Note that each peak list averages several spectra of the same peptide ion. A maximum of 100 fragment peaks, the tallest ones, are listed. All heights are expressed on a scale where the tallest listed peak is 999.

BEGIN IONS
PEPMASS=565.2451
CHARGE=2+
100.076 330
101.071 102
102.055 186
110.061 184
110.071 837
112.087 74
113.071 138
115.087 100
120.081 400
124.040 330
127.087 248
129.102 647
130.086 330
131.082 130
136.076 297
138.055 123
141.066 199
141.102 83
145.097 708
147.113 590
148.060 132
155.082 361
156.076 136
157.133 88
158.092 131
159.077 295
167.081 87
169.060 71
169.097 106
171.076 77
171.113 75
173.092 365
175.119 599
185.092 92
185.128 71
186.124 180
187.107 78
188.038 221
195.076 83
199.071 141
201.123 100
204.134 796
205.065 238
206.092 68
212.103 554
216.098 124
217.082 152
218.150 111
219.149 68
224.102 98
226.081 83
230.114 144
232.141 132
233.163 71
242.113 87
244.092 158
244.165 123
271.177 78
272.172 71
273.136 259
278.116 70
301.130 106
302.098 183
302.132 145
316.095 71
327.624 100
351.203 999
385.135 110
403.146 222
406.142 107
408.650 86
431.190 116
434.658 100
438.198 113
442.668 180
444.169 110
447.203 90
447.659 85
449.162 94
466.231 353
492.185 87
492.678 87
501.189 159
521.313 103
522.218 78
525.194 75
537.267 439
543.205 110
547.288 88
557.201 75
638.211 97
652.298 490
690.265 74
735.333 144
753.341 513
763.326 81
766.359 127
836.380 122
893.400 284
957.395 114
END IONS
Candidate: ATGM[Oxidation]TDADFGK
Est. probability: 0.99
Formula: C46H72N12O19S | Monoisotopic mass: 1128.4757 Da | Intensity explained: 46% | From protein: Dihydroxy-acid dehydratase (ilvD, P05791) | Position in protein: 24-34 | Protein's organism: Escherichia coli | Stretches of unproven order: A1-T2
Peak assignments:
m/z 147.113: y1+
m/z 204.134: y2+
m/z 351.203: y3+
m/z 466.231: y4+
m/z 537.267: y5+
m/z 652.298: y6+
m/z 753.341: y7+
m/z 957.395: y9+
m/z 173.092: b2+
m/z 230.114: b3+
m/z 129.102: y1-H2O+
m/z 130.086: y1-NH3+
m/z 186.124: y2-H2O+
m/z 187.107: y2-NH3+
m/z 735.333: y7-H2O+
m/z 836.380: y8-CH4SO+
m/z 893.400: y9-CH4SO+
m/z 155.082: b2-H2O+
m/z 212.103: b3-H2O+
m/z 145.097: a2+
m/z 302.098: internal-DAD
m/z 403.146: internal-TDAD
m/z 449.162: internal-DADF
m/z 120.081: immonium F

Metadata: The sample comes from Escherichia coli. Tandem mass spectra were obtained by HCD.